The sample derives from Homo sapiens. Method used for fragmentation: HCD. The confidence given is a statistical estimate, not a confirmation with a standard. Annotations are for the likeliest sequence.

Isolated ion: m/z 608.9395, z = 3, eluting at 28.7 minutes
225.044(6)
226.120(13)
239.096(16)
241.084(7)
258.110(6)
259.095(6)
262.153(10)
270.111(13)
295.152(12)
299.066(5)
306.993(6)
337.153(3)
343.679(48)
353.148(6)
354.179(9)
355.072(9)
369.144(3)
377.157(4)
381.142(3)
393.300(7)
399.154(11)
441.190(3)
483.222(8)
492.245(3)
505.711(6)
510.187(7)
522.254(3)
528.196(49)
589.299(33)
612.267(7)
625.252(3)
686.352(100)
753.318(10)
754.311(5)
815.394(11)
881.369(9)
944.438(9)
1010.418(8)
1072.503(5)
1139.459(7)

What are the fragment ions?
- y2, 262.153
- y4, 492.245
- y5, 589.299
- y5++, 295.152
- y6, 686.352
- y6++, 343.679
- y7, 815.394
- y8, 944.438
- y9, 1072.503
- b3, 270.111
- b4, 399.154
- b5, 528.196
- b6, 625.252
- b8, 881.369
- b9, 1010.418
- b10, 1139.459
- b4-H2O, 381.142
- b5-H2O, 510.187
- internal PQ, 226.120
- internal EE-H2O, 241.084
- internal QE, 258.110
- internal EE, 259.095
- internal PQQ, 354.179
- internal EPQQ, 483.222
- internal PQQEE, 612.267

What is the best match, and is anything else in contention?
PGDEEPQQEEPPTESR, probability 0.99